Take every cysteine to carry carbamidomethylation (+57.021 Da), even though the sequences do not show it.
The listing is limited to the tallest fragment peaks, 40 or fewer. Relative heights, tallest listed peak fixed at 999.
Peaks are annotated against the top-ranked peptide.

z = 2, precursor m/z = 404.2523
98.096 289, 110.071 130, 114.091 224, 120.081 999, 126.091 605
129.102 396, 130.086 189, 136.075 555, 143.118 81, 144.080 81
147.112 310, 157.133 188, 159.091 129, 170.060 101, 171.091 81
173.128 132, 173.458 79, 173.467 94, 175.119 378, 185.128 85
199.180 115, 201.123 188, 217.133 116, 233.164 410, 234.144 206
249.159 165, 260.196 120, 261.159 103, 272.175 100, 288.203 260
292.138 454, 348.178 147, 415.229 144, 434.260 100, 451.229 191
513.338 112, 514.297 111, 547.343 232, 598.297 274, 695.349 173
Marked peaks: 147.112 y1 +K, 234.144 y2 +S, 434.260 y4 +SL, 547.343 y5 +L, 261.159 b2 +LF, 129.102 y1-H2O, 130.086 y1-NH3, 233.164 a2, 120.081 Imm-F
Top candidate: LFLSLSK
Confidence: 30%
Next best: IFLTVSK - 25%

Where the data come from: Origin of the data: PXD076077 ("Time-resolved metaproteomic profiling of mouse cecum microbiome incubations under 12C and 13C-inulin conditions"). The proteins underwent trypsin digestion. Acquisition: HCD on Orbitrap Fusion.